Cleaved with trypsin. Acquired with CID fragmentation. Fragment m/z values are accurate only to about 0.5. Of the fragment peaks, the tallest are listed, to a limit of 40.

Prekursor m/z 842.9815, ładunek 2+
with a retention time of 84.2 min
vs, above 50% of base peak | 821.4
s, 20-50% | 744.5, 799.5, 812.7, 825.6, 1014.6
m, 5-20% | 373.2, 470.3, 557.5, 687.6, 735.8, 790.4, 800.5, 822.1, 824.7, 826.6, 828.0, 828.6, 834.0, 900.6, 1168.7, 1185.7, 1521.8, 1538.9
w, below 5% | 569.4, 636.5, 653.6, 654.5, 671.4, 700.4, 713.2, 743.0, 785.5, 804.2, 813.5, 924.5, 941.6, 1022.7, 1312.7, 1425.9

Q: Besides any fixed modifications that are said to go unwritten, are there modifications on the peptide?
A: Yes, the peptide bears carbamylation on K6.

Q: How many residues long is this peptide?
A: 16 residues in total.

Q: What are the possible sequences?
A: LSEGIK[+43.0058]NGVGNSILIK
ID confidence: very likely

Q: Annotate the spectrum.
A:
  825.6 y(8)-H2O or b(8)-NH3
  1014.6 y(10)
  744.5 y(7)
  1185.7 y(11)
  900.6 y(9)
  834.0 precursor-H2O++
  1168.7 y(11)-NH3
  1538.9 b(15)
  373.2 y(3)
  1521.8 b(15)-NH3
  687.6 y(6)
  1312.7 b(13)
  743.0 y(14)++
  941.6 b(9)
  1425.9 b(14)
  924.5 b(9)-NH3
  654.5 b(6)-NH3
  785.5 b(7)
  671.4 b(6)

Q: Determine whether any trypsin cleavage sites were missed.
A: No.